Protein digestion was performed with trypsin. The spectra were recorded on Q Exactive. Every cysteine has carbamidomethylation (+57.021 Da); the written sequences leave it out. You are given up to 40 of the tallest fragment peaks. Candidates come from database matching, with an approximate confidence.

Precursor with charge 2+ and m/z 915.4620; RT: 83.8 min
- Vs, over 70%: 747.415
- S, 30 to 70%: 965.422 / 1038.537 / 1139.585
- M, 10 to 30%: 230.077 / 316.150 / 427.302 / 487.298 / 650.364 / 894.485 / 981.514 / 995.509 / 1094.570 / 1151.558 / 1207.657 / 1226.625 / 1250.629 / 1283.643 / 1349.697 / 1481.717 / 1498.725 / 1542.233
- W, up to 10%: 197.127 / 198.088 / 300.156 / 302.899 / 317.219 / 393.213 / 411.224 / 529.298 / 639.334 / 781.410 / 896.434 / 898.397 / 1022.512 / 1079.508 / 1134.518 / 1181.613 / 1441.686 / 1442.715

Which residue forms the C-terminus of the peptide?
Arginine (R)

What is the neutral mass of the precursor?
The value is 1828.909 Da, the product of (m/z − 1.00728) and 2.

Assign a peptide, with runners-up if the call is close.
FALGGTGSTGSFPYGAALR (near certain, 99%)

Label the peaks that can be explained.
487.298 [y5], 650.364 [y6], 747.415 [y7], 894.485 [y8], 981.514 [y9], 1038.537 [y10], 1139.585 [y11], 1226.625 [y12], 1283.643 [y13], 1481.717 [y16-NH3], 1498.725 [y16]

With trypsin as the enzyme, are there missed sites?
None were missed.

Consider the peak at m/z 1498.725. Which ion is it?
Ion: y16. m/z: 1498.725. Corresponds to the last 16 residues (GGTGSTGSFPYGAALR), charge 1+.